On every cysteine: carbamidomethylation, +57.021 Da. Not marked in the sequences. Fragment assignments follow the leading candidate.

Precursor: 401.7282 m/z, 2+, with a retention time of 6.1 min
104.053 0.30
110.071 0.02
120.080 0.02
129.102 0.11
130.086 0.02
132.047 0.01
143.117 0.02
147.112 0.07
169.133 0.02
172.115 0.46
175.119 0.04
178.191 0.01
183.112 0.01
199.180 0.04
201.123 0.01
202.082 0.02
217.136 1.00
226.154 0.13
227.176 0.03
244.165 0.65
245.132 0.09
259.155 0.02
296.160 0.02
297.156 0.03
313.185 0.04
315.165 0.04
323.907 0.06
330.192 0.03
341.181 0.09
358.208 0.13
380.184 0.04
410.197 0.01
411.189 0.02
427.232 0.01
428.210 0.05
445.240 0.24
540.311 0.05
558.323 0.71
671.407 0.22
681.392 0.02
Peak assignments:
147.112 → y1 +K
244.165 → y2 +P
358.208 → y3 +N
558.323 → y5 +LS
671.407 → y6 +I
245.132 → b2 +MI
129.102 → y1-18
130.086 → y1-17
226.154 → y2-18
341.181 → y3-17
428.210 → y4-17
540.311 → y5-18
427.232 → b4-18
217.136 → a2
183.112 → int. LS-18
199.180 → int. IL-28
201.123 → int. LS
202.082 → int. SN
227.176 → int. IL
297.156 → int. LSN-18
315.165 → int. LSN
104.053 → imm M
Likeliest peptide: MILSNPK 99%
PTMs: none
Error: -0.0 ppm
Explained intensity: 78%
Backbone bonds with an ion: 5 of 6
Precursor neutral mass: 801.442 Da

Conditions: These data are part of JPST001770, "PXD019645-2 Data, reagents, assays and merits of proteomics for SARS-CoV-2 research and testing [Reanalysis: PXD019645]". Proteins were proteolysed with trypsin. Instrument of acquisition: Orbitrap Fusion Lumos.